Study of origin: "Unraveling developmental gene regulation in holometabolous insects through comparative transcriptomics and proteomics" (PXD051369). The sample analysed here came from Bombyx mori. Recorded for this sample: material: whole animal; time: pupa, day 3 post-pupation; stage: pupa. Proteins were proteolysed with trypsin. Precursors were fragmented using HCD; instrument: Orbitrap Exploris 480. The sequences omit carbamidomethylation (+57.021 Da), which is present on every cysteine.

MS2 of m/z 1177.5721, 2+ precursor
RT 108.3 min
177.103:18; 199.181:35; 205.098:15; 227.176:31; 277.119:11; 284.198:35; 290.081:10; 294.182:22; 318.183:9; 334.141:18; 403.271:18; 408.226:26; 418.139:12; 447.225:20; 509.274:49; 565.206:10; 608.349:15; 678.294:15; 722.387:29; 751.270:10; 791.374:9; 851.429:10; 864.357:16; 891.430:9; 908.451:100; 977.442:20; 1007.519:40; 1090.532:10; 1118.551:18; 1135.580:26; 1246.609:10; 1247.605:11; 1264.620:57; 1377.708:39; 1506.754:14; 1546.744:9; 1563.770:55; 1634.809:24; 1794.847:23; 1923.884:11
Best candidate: ILGFECAGEIEQVGENVTNFK, probability 0.99
Theoretical neutral mass: 2353.1260 Da
Precursor mass error: +1.5 ppm
Intensity explained: 93%
Bonds covered: 18 of 20
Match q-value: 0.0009
Peptide ends: one end was not made by the enzyme
Stretches of unproven order: F20-K21
Annotated peaks: 908.451 is y8 | 1264.620 is y11 | 1563.770 is y14 | 509.274 is y4 | 1007.519 is y9 | 1377.708 is y12 | 284.198 is b3 | 199.181 is a2 | 227.176 is b2 | 722.387 is y6 | 1135.580 is y10 | 408.226 is y3 | 1634.809 is y15 | 1794.847 is y16 | 294.182 is y2 | 977.442 is b9 | 447.225 is int. LGFE | 1118.551 is y10-NH3 | 334.141 is int. GFE | 177.103 is int. GF-CO | 205.098 is int. GF | 608.349 is y5 | 1506.754 is y13 | 418.139 is int. ECAG | 1923.884 is y17 | 1247.605 is y11-NH3 | 277.119 is int. FE | 1246.609 is y11-H2O | 1090.532 is b10 | 290.081 is int. EC | 851.429 is y7 | 1546.744 is y14-NH3 | 791.374 is b7 | 891.430 is y8-NH3 | 318.183 is int. LGF